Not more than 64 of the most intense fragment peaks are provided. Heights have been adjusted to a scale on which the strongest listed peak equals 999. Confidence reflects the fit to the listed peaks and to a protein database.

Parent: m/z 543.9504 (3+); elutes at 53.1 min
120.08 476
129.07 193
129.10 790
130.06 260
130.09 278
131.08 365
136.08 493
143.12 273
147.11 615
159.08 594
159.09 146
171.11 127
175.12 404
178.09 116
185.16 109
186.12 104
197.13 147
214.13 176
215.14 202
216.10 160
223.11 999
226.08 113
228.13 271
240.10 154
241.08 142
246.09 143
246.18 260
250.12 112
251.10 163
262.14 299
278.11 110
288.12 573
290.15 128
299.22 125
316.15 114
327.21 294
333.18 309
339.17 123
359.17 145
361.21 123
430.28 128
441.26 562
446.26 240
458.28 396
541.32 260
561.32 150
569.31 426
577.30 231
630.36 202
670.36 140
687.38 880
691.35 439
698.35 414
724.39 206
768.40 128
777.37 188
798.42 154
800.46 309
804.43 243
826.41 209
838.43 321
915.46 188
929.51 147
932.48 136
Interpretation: RGLNQEQLNMLADK [99%]
Mass error: -0.7 ppm
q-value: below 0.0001
Protein: Signal transducer and activator of transcription (stat1a, A0A8C4GH99)
Organism: Dicentrarchus labrax
Precursor neutral mass: 1628.829 Da
Residues the ladder does not order: R1-G2
Fragment matches:
mz,ion
147.11,y1
262.14,y2
333.18,y3
446.26,y4
577.30,y5
691.35,y6
804.43,y7
932.48,y8
214.13,b2
327.21,b3
441.26,b4
569.31,b5
698.35,b6
826.41,b7
129.10,y1-H2O
130.09,y1-NH3
316.15,y3-NH3
915.46,y8-NH3
299.22,a3
541.32,a5
670.36,a6
798.42,a7
359.17,LNM internal
Likely also present: SYNYSLDVK [z=2] - y2 246.18, b2 251.10, y3 361.21, y5 561.32, y6 724.39, y7 838.43

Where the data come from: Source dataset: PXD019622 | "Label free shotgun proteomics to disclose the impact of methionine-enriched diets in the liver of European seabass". The sample is from Dicentrarchus labrax. Experimental condition: material: liver; time: 85 days of feeding. Proteins were subjected to digestion with trypsin. MS instrument: Q Exactive.